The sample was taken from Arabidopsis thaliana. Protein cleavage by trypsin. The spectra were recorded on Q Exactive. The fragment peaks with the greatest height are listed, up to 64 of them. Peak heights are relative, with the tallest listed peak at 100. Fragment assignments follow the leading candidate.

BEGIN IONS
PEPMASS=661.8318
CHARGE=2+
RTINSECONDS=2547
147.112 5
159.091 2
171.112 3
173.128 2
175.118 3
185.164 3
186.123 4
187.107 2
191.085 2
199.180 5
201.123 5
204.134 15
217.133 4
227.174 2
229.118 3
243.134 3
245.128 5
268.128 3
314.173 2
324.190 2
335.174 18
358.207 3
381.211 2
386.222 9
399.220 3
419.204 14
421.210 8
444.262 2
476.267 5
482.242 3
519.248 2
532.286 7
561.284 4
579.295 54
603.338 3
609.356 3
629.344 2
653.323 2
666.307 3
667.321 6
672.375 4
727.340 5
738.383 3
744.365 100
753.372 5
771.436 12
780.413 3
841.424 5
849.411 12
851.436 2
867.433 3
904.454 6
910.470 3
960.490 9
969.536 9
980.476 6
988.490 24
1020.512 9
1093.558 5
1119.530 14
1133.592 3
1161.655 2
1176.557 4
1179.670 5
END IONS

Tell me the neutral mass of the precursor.
Multiplying (m/z − 1.00728) by 2 gives a neutral mass of 1321.649 Da.

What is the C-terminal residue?
Lysine (K)

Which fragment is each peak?
147.112 = y1; 204.134 = y2; 335.174 = y3; 482.242 = y4; 579.295 = y5; 904.454 = y8; 419.204 = b3; 532.286 = b4; 629.344 = b5; 744.365 = b6; 841.424 = b7; 421.210 = b7^2; 988.490 = b8; 1119.530 = b9; 1176.557 = b10; 186.123 = y2-H2O; 187.107 = y2-NH3; 727.340 = b6-NH3; 960.490 = a8; 653.323 = prec-NH3^2; 201.123 = int. DL-CO; 217.133 = int. PF-CO; 229.118 = int. DL; 245.128 = int. PF

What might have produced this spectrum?
RFDLPDPFMGK
Confidence in the match: almost certain

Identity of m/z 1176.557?
m/z 1176.557 is assigned as b10, that is, the first 10 residues (RFDLPDPFMG), charge 1+.

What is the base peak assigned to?
The annotation at m/z 744.365 is b6, which stands for the first 6 residues (RFDLPD), charge 1+.